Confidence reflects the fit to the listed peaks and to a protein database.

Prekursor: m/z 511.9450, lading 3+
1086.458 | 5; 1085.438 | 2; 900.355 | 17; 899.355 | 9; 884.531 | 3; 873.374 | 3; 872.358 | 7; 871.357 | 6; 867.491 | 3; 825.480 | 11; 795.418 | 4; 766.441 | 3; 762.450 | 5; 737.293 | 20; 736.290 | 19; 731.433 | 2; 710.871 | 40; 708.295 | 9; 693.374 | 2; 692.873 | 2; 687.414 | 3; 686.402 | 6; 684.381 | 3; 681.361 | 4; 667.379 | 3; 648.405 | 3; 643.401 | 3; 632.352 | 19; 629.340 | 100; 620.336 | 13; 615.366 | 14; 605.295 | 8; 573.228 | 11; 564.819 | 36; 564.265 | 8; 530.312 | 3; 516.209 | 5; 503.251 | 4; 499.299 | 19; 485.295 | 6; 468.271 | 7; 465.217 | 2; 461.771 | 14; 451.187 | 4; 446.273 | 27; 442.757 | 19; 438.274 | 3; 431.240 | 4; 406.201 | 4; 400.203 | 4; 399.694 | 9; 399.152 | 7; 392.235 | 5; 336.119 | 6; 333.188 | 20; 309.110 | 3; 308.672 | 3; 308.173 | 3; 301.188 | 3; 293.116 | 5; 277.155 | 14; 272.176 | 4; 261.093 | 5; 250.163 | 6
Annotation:
ion	m/z
internal EM	261.093
b2	277.155
internal YE	293.116
y7^2+	392.235
b3	406.201
y8^2+	442.757
y4-NH3	468.271
y4	485.295
y9^2+	499.299
y10^2+	564.819
y11-H2O^2+	620.336
y11^2+	629.340
y12^2+	710.871
Suggested sequence: LYEMLTGQIPGRR (prob. 99%)
Calculated mass: 1532.8133 Da
Bond coverage: 7 of 12
Source protein: Serine-threonine protein kinase (MXAN_1088, Q1DDC5)
Species: Myxococcus xanthus
Neutral mass: 1532.813 Da
Order not fixed by the main ion series: G7-I9, P10-R13

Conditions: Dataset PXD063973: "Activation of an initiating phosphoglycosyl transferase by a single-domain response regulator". Sample origin: Myxococcus xanthus DK 1622. The sample: strain: DK1622 background; material: cells. Digestion was done with trypsin. These are HCD spectra acquired on Orbitrap Exploris 480.